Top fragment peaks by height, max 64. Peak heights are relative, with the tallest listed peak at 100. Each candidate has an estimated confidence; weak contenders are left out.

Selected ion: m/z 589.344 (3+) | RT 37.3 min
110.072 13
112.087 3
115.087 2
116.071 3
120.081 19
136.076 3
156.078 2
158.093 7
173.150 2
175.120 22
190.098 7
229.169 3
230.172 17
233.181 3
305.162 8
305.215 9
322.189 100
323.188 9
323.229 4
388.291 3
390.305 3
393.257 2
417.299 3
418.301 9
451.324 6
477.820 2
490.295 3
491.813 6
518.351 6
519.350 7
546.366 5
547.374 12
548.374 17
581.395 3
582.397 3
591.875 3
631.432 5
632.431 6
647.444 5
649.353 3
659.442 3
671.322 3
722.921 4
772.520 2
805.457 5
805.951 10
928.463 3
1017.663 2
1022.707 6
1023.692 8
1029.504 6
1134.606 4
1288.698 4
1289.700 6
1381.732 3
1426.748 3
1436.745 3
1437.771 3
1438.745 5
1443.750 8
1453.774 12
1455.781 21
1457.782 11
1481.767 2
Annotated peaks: 175.120 y1 | 322.189 y2 | 671.322 y5 | 928.463 y8 | 1029.504 y9 | 491.813 b4^2 | 591.875 b6^2 | 722.921 b8^2 | 158.093 y1-17 | 305.162 y2-17 | 112.087 Imm-R-17 | 120.081 Imm-F | 305.215 tag ion
Ranking:
1. [+304.2071]-K[+304.2071]TGSISFDFR [confident]
Formula: C68[13C]14H130N16[15N]4O22
Explained intensity: 40%
Protein: Neurexin-1 (Nrxn1, Q9CS84)
Position in protein: 507-516
Taxon: Mus musculus

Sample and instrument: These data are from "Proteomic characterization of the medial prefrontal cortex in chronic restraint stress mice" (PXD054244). In terms of species, the sample is from Mus musculus. Sample conditions: material: medial prefrontal cortex. Digest: trypsin. The experiment used Orbitrap Fusion Lumos as its mass spectrometer.